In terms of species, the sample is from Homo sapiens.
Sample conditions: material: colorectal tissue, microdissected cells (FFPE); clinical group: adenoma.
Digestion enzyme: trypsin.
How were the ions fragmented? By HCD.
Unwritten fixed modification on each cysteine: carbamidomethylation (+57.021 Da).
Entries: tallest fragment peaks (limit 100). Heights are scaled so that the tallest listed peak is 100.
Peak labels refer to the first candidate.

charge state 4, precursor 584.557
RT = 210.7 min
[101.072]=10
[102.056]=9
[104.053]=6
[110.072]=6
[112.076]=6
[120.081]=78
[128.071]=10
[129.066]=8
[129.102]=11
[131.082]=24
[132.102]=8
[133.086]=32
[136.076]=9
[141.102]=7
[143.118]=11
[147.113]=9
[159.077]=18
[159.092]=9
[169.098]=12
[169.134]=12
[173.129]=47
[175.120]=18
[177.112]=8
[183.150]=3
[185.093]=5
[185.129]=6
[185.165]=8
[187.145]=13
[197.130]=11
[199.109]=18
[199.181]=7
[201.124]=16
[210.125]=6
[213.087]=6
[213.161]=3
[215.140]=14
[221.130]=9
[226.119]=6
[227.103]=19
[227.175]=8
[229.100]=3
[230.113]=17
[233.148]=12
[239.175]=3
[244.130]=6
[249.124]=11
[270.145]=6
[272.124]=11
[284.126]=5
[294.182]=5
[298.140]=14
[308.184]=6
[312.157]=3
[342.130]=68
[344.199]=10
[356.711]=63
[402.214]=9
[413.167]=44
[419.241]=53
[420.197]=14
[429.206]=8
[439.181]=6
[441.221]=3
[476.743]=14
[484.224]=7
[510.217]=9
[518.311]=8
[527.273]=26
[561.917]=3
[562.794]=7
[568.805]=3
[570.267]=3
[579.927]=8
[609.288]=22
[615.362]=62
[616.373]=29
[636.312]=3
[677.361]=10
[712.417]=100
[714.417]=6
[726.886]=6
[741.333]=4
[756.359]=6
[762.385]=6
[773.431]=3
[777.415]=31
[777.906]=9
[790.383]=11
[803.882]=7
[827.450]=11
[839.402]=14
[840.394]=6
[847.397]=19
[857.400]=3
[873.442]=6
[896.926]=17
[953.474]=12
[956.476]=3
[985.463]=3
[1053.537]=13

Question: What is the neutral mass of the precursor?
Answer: Result 2334.199 Da; calc: (m/z − 1.00728) × 4.

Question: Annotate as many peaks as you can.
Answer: 175.120 y1, 419.241 y3, 210.125 y3^2, 518.311 y4, 615.362 y5, 308.184 y5^2, 712.417 y6, 356.711 y6^2, 827.450 y7, 956.476 y8, 1053.537 y9, 527.273 y9^2, 562.794 y10^2, 129.066 b2, 226.119 b3, 985.463 b10, 402.214 y3-NH3, 101.072 a2, 294.182 int. PPV, 298.140 int. PAE, 312.157 int. DPV, 342.130 int. EDP, 344.199 int. PVF, 413.167 int. PAED, 439.181 int. PEDP, 510.217 int. PAEDP, 609.288 int. PAEDPV, 102.056 immonium E, 120.081 immonium F

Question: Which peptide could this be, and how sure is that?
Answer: GAPAEDPVFTILAPEDPPVPFR (99%)